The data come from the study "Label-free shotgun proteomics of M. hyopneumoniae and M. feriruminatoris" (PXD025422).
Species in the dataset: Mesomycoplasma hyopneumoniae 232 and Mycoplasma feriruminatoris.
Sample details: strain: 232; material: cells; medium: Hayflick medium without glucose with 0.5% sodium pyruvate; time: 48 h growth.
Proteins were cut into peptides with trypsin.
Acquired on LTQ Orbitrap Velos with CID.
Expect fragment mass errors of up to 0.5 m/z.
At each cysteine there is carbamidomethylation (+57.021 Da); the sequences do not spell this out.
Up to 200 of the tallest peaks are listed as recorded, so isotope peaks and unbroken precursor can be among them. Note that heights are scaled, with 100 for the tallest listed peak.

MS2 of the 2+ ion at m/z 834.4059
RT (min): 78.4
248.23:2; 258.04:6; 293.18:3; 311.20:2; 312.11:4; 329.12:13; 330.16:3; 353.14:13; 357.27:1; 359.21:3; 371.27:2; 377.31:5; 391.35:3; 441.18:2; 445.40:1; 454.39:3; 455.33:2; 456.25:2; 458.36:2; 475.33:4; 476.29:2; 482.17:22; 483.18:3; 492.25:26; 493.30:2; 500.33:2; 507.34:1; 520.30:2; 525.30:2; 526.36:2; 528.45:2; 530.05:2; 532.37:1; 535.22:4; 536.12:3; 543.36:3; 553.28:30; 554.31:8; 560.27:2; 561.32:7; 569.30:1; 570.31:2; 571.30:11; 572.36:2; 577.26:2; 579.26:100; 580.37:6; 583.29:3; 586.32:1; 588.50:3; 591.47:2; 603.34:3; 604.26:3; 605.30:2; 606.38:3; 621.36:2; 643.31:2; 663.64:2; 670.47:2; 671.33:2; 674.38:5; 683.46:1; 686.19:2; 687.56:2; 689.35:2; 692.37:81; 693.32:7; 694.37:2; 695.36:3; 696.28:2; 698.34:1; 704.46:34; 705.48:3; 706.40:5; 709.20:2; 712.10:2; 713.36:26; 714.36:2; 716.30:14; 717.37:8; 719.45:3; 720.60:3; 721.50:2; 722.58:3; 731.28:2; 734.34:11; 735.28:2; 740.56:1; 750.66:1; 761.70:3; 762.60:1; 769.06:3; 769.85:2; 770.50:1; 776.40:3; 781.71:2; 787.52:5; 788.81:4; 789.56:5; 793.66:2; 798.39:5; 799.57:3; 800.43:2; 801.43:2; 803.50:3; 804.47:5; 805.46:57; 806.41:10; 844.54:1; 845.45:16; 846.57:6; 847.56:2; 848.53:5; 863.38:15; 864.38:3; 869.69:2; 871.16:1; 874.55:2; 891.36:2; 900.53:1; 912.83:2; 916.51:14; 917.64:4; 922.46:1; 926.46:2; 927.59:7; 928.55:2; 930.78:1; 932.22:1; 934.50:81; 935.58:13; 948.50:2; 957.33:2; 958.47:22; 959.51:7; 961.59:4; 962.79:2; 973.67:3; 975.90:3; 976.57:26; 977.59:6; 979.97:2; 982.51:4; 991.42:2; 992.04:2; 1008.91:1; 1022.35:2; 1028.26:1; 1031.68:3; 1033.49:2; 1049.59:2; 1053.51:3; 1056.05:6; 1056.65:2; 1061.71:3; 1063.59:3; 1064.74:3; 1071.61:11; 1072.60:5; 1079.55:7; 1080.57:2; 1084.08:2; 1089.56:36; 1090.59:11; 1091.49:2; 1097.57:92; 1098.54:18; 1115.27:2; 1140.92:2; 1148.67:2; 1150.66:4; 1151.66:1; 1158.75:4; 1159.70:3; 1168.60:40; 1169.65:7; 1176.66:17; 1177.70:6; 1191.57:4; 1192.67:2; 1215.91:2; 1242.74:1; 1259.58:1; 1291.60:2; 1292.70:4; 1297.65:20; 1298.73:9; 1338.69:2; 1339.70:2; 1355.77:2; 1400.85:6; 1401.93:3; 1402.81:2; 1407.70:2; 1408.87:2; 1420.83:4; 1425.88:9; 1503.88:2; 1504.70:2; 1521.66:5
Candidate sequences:
1. EIQEAYEILSDETK 99%
Mods: none
Chemical formula: C72H114N16O29
Theoretical neutral mass: 1666.7938 Da
Mass error: +2.1 ppm
Intensity explained: 73%
Protein: Chaperone protein DnaJ (dnaJ, Q601X8)
Species: Mesomycoplasma hyopneumoniae
Measured neutral mass: 1666.797 Da
Order not shown by the fragments: E1-I2, E12-K14
Fragment assignments:
y5	579.26
y9	1097.57
y8	934.50
y6	692.37
y7	805.46
y10	1168.60
b9	1089.56
y12-18^2	704.46
b5-18	553.28
b8	976.57
y12^2	713.36
y4	492.25
b4-18	482.17
b8-18	958.47
y11	1297.65
y9+i	1098.54
b10	1176.66
b7-18	845.45
b7	863.38
b6-18	716.30
y8-18	916.51
b3-18	353.14
y8+i	935.58
b6	734.34
b9+i	1090.59
b5	571.30
b9-18	1071.61
y7+i	806.41
y12	1425.88
y11+i	1298.73
y5-18	561.32
y9-18	1079.55
y10+i	1169.65
y6+i	693.32
b8+i	977.59
b10+i	1177.70
y5+i	580.37
b7-18+i	846.57
y6-18	674.38
a6	706.40
y3	377.31
y7-18	787.52
y10-18	1150.66
y8-18+i	917.64
b7+i	864.38
y3-18	359.21
a5	543.36
b3	371.27
b5+i	572.36
b4	500.33
b11	1291.60
b6+i	735.28
a8	948.50
y12-18	1407.70
y12-18+i	1408.87
y4+i	493.30
y10-18+i	1151.66